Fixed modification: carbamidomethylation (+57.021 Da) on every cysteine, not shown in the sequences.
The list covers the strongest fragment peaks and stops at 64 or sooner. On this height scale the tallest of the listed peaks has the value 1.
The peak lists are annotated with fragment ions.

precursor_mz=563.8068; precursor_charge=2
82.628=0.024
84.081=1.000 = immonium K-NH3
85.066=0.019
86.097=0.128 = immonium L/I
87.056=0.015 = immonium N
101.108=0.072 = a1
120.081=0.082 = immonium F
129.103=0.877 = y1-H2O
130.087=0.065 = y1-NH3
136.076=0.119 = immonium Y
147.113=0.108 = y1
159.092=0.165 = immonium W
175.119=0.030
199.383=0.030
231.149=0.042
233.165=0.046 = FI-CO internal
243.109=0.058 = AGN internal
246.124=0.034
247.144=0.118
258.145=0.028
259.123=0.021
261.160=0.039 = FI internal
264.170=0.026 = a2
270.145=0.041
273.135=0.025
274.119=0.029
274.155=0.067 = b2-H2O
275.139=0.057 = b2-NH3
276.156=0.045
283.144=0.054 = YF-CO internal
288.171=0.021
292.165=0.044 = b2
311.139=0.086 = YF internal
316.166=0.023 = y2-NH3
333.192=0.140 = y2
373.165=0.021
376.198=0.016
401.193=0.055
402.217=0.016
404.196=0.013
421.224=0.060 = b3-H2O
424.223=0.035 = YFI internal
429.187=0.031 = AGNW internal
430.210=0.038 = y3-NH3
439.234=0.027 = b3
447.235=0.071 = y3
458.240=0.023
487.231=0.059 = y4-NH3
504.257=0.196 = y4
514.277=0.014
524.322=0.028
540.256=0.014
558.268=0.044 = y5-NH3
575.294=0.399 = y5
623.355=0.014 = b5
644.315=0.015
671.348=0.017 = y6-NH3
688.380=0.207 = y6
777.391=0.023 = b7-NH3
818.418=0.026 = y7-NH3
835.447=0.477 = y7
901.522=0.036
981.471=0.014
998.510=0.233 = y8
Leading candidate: KYFIAGNWK (99%)
Modifications: none
Precursor mass error: +1.7 ppm
Protein match: Triosephosphate isomerase (tpiA, A0A0B7GU76)
Position in protein: 3-11
Observed mass: 1125.599 Da
Residues whose order the peaks leave open: none

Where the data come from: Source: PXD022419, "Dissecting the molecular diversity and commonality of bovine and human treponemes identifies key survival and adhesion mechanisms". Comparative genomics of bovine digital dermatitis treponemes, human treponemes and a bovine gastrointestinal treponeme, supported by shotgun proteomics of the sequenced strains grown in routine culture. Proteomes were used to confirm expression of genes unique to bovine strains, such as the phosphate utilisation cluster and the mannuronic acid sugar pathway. Experimental condition: organism: Treponema phagedenis; material: cell pellet. Enzyme used for proteolysis: trypsin. Spectra from Q Exactive.